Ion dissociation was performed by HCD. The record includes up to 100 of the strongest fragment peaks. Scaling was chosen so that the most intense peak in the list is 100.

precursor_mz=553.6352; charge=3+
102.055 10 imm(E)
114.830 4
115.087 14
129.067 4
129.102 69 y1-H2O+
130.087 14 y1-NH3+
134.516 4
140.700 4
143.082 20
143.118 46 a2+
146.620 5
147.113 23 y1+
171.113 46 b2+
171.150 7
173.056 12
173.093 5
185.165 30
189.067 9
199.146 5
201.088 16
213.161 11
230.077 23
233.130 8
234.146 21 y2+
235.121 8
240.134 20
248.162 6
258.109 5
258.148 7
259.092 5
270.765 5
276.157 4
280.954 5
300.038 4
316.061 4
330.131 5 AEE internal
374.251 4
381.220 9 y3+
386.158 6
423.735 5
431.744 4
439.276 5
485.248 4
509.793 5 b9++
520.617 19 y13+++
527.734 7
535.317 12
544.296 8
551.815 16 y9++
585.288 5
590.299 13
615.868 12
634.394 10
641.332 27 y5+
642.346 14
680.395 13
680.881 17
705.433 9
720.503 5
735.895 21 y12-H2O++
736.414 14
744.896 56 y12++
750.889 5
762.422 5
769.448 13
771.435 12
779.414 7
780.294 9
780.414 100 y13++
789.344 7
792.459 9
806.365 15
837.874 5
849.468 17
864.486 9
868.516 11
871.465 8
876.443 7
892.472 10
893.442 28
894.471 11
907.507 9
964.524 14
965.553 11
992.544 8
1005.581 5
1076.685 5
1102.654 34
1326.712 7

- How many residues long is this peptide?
  The peptide has 14 residues.

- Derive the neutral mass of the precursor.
  Neutral mass: 1657.884 Da; formula: (m/z − 1.00728) × 3.

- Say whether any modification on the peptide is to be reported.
  No.

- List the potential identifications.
  VAEEKPHVKPYFSK (very strong)